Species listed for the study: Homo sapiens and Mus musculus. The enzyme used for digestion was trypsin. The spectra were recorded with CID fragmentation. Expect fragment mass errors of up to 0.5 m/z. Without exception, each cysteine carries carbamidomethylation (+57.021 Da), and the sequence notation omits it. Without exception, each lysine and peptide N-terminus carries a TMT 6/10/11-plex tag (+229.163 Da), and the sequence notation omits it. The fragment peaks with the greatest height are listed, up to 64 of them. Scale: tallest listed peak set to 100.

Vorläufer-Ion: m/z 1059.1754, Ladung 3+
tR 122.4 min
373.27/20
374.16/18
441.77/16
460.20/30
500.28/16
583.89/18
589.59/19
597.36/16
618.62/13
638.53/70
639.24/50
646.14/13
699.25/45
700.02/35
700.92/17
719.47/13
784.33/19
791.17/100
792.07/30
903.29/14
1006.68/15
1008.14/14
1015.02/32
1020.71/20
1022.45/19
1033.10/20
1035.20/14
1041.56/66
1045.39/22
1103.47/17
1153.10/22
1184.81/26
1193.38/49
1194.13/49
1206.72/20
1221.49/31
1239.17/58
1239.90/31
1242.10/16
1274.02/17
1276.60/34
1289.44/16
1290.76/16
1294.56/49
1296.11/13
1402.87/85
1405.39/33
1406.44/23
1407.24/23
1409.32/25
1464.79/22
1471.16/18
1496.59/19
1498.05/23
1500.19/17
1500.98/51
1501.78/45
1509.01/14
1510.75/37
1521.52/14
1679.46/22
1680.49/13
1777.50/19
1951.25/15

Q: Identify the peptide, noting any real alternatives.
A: ETESDFDNCAVCIEGYKPNDVVR 99%

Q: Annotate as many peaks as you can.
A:
| m/z | ion |
|---|---|
| 373.27 | y_3 |
| 460.20 | b_2 |
| 639.24 | y_9(2+) |
| 699.25 | y_6 |
| 791.17 | b_5 |
| 792.07 | b_5 M+1 |
| 1193.38 | y_18(2+) |
| 1239.17 | b_17(2+) |
| 1276.60 | y_9 |
| 1294.56 | y_20(2+) |
| 1409.32 | y_22(2+) |
| 1500.98 | b_22(2+) |

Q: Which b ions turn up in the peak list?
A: b2, b5, b17 and b22.

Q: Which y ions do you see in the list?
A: y3, y6, y9, y18, y20 and y22.